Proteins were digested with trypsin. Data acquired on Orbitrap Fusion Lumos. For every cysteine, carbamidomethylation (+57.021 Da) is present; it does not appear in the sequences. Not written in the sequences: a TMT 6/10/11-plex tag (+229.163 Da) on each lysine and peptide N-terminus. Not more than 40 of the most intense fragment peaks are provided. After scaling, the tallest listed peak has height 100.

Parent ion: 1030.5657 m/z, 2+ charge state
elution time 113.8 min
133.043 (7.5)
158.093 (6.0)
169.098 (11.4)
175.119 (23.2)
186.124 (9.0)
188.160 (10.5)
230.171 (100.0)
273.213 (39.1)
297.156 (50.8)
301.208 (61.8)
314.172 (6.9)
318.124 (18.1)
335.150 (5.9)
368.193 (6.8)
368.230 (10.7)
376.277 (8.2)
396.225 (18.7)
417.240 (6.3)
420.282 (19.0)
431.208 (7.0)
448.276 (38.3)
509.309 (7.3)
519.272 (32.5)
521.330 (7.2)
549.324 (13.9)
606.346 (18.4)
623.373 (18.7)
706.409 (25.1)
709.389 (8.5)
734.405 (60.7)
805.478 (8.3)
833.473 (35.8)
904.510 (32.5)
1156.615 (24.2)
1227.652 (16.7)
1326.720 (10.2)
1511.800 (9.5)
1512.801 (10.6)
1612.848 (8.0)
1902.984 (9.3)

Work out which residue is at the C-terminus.
R, that is, arginine.

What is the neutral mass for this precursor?
Result 2059.117 Da; calc: (m/z − 1.00728) × 2.

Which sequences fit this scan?
AFTGQVAPAQVLEALCR (firm)

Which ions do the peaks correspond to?
immonium C(cam) 133.043, y1-NH3 158.093, AP internal 169.098, y1 175.119, intact tag 230.171, a1 273.213, PAQ internal 297.156, b1 301.208, LEA internal 314.172, y2-NH3 318.124, y2 335.150, APAQ internal 368.193, QVAP internal 396.225, a2 420.282, y3-NH3 431.208, b2 448.276, PAQVL internal 509.309, y4 519.272, a3 521.330, b3 549.324, b4 606.346, a5 706.409, b5 734.405, a6 805.478, b6 833.473, b7 904.510, y10 1156.615, y11 1227.652, y12 1326.720, y14 1511.800, y14 M+1 1512.801, y15 1612.848